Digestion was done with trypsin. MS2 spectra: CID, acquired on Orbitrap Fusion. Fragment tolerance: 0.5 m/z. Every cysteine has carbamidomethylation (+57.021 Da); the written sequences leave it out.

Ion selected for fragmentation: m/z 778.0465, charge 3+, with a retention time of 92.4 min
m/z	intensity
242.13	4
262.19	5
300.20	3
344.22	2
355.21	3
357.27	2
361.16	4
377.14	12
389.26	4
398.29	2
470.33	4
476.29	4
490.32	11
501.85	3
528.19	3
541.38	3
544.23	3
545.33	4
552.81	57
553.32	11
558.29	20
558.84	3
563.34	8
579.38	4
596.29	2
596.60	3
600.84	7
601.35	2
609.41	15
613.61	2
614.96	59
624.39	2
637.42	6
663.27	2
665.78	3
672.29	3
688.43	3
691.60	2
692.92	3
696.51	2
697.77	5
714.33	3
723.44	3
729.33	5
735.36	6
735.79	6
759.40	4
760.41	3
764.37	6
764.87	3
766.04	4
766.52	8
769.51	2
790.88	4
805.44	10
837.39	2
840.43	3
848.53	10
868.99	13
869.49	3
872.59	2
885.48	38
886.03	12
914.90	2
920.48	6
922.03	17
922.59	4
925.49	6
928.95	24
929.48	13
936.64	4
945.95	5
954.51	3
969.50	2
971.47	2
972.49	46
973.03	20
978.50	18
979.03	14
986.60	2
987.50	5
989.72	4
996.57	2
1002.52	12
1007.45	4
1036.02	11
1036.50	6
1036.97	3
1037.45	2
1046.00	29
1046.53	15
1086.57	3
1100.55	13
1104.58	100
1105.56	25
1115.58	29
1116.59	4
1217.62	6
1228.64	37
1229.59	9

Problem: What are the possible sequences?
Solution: KVEIADCGEILPSDPAFLDKD (secure, 99%)

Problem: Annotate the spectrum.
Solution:
m/z 262.19: y2
m/z 377.14: y3
m/z 490.32: y4
m/z 637.42: y5
m/z 805.44: y7
m/z 920.48: y8
m/z 1007.45: y9
m/z 1104.58: y10
m/z 552.81: y10²⁺
m/z 1217.62: y11
m/z 609.41: y11²⁺
m/z 357.27: b3
m/z 470.33: b4
m/z 541.38: b5
m/z 1002.52: b9
m/z 1115.58: b10
m/z 558.29: b10²⁺
m/z 1228.64: b11
m/z 614.96: b11²⁺
m/z 764.37: b14²⁺
m/z 848.53: b16²⁺
m/z 922.03: b17²⁺
m/z 978.50: b18²⁺
m/z 1036.02: b19²⁺
m/z 1100.55: b20²⁺
m/z 1105.56: y10 13C
m/z 1116.59: b10 13C
m/z 1229.59: b11 13C

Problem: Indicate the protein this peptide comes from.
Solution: Peptidyl-prolyl cis-trans isomerase (AB1Y20_021409, A0AB34JLF8), residues 230 to 250.

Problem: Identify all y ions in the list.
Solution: y2, y3, y4, y5, y7, y8, y9, y10 and y11.

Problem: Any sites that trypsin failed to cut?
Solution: 2 skipped, after K1 and K20.

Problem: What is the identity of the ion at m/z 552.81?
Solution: m/z 552.81 represents y10²⁺, namely the last 10 residues (PSDPAFLDKD), charge 2+.